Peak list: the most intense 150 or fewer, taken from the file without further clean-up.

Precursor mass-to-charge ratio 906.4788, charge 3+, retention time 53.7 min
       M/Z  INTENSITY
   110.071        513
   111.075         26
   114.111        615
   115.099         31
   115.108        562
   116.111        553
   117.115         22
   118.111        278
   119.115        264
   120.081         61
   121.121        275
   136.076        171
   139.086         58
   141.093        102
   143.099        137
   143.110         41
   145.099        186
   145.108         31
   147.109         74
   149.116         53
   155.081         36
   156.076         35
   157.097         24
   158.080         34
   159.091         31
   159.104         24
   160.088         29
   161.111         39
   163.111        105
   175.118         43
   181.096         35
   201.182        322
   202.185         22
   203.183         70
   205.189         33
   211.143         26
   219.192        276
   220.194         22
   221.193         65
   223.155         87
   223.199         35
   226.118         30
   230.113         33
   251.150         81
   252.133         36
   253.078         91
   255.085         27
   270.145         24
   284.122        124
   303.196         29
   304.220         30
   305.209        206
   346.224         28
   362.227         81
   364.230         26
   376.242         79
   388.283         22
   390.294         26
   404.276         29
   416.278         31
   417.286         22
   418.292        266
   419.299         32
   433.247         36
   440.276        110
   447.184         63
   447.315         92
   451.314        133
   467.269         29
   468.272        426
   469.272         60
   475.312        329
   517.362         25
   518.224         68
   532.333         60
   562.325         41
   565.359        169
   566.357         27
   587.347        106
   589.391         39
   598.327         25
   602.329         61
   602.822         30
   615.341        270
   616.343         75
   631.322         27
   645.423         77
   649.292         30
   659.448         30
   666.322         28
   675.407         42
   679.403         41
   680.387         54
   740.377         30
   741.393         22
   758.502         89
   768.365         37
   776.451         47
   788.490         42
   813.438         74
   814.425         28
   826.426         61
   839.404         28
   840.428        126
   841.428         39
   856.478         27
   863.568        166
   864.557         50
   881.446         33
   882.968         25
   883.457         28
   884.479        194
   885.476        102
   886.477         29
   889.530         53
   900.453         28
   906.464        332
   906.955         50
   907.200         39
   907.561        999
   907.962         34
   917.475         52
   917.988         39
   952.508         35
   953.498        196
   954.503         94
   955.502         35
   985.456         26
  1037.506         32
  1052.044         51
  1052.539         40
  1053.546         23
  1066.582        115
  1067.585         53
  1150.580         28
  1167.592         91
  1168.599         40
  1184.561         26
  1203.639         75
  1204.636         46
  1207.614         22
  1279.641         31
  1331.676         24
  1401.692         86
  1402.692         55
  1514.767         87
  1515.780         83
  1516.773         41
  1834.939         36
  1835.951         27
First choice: (+304.21)-YFPTAPGEYALHILC(+57.02)N(+0.98)NK(+304.21)
P(correct): 0.98
Runners-up: none
Modifications: an iTRAQ 8-plex tag on the N-terminus, carbamidomethylation on C15, deamidation on N16 and an iTRAQ 8-plex tag on K18 | Calculated monoisotopic mass: 2716.4144 Da | Explained intensity: 52% | Bond coverage: 13 of 17 | Protein: Putative filamin-A isoform X3 (C7M84_021887, A0A423U897) | Protein positions: 487-504 | Taxon: Penaeus vannamei | Precursor neutral mass: 2716.415 Da | Residues the ladder does not order: P3-T4, P6-E8, Y9-A10
Peak labels:
mz,ion
110.07,imm(H)
111.08,imm(H) M+1
114.11,reporter
115.11,reporter
116.11,reporter
117.12,reporter
118.11,reporter
119.12,reporter
121.12,reporter
136.08,imm(Y)
226.12,internal APG
252.13,internal PTA-H2O
270.15,internal PTA
284.12,internal PGE
305.21,whole tag
364.23,internal LHI
440.28,a1
447.18,internal PGEY
451.31,y1
468.27,b1
469.27,b1 M+1
518.22,internal PGEYA
565.36,y2
587.35,a2
602.33,y7(2+)
615.34,b2
616.34,b2 M+1
680.39,y3
813.44,b4
826.43,b12(2+)
840.43,y4
841.43,y4 M+1
856.48,a5
882.97,b13(2+)
884.48,b5
885.48,b5 M+1
886.48,b5 M+2
917.48,y13(2+)
953.50,y5
954.50,y5 M+1
955.50,y5 M+2
1052.04,y16(2+)
1052.54,y16(2+) M+1
1066.58,y6
1067.59,y6 M+1
1167.59,b8
1168.60,b8 M+1
1203.64,y7
1204.64,y7 M+1
1401.69,b10
1402.69,b10 M+1
1514.77,b11
1515.78,b11 M+1
1516.77,b11 M+2

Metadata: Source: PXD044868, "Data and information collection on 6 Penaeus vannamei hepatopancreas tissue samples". Source species: Penaeus vannamei. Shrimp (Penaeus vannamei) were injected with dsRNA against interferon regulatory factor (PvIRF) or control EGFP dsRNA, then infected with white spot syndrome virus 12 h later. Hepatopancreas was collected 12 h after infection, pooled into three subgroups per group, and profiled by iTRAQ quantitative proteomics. The protease here was trypsin. Which instrument? Q Exactive HF.